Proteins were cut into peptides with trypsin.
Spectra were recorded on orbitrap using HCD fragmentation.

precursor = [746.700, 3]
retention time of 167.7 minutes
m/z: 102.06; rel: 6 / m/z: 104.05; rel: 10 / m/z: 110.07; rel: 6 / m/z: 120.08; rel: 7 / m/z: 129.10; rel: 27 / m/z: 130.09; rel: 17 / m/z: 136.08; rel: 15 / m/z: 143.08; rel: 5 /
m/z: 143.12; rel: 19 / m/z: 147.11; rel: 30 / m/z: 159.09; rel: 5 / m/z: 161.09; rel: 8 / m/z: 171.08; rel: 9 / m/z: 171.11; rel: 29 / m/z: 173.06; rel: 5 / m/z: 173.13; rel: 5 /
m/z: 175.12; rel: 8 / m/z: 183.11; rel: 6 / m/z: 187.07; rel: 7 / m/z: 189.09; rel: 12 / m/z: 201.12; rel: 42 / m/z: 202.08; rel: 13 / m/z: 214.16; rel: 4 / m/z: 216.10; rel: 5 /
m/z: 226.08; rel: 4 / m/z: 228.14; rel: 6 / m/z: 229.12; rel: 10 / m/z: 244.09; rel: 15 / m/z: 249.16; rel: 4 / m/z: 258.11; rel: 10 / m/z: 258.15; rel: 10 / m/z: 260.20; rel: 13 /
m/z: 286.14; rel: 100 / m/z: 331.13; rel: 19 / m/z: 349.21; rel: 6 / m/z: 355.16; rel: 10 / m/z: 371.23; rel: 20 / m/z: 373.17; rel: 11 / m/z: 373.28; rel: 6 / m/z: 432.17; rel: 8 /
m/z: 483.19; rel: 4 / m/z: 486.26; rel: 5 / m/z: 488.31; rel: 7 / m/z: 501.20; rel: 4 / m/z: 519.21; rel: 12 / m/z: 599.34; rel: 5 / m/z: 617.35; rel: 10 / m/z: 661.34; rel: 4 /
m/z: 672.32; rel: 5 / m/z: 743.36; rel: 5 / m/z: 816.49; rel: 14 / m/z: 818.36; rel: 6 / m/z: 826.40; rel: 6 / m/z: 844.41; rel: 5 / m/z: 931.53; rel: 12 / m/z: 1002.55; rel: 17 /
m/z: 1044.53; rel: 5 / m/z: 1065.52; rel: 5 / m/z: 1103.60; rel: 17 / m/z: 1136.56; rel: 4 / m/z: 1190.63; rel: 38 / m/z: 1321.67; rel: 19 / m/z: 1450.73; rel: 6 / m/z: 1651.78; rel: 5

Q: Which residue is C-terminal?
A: Lysine, written K.

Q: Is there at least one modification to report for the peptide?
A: None to report.

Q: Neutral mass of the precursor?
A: Taking the proton mass 1.00728 off the m/z and then multiplying by 3 gives 2237.078 Da.

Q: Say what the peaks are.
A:
b3: 286.14
int IS: 201.12
y11: 1190.63
y1: 147.11
b2: 171.11
y1-H2O: 129.10
y12: 1321.67
a2: 143.12
int SNE: 331.13
y10: 1103.60
y9: 1002.55
y1-NH3: 130.09
int NE: 244.09
y7: 816.49
y2: 260.20
int SN: 202.08
int ST: 189.09
int KED: 373.17
int ADA: 258.11
a3: 258.15
imm M: 104.05
int DI: 229.12
int KED-H2O: 355.16
y5: 617.35
int ST-H2O: 171.08
int ST-CO: 161.09
int TSNE: 432.17
y4: 488.31
int AD: 187.07
y13: 1450.73
imm E: 102.06
int IS-H2O: 183.11
y3: 373.28
y15++: 826.40
b5: 486.26
int NE-CO: 216.10
int GD: 173.06
int IS-CO: 173.13
y5-H2O: 599.34
y15: 1651.78
int NE-H2O: 226.08
y12++: 661.34

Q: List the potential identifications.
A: IGDISTSNEMSTADAKEDLIK (very strong, 98%)

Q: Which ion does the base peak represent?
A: The peak at m/z 286.14 is the ion b3, which here means the first 3 residues (IGD), charge 1+.

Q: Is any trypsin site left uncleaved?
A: 1 missed: after K16.

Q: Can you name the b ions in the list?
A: b2, b3 and b5.